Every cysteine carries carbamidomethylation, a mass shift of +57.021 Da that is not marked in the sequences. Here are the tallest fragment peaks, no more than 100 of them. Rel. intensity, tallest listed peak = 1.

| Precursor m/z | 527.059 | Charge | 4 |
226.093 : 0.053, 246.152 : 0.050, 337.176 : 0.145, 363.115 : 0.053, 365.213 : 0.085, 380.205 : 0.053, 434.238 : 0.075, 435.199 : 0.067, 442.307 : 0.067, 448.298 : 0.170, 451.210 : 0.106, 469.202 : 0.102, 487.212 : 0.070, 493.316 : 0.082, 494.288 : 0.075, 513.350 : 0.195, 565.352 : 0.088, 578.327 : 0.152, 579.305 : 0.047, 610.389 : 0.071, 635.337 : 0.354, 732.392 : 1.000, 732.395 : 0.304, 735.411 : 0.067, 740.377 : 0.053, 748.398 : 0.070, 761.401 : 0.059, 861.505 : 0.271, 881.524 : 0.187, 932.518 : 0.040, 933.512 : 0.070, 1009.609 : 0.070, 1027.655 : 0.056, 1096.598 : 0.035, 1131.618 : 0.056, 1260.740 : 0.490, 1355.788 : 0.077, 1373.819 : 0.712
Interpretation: KLTVAPEAAKPPGIPGSSSAVK
Estimated probability: 90%
Mods: none | Chemical formula: C94H161N25O29 | Theoretical neutral mass: 2104.1892 Da | Explained intensity: 61% | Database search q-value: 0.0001 | Residues the ladder does not order: K1-L2, T3-V4, E7-A9, P11-G13, S17-K22
Ions assigned:
m/z 442.307: b4
m/z 513.350: b5
m/z 578.327: y6
m/z 610.389: b6
m/z 635.337: y7
m/z 732.392: y8
m/z 748.398: y16++
m/z 881.524: b9
m/z 932.518: y20++
m/z 1009.609: b10
m/z 1096.598: y12
m/z 1260.740: b13
m/z 1355.788: b14-H2O
m/z 1373.819: b14

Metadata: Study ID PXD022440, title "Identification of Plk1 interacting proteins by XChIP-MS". Taxonomy: Xenopus laevis. Conditions of this sample: material: chromatin immunoprecipitate from sperm nuclei replicated in egg extract; extract: formaldehyde cross-linked chromatin immunoprecipitation, in-gel tryptic digest. Digest: trypsin. Spectra were acquired on TripleTOF 4600.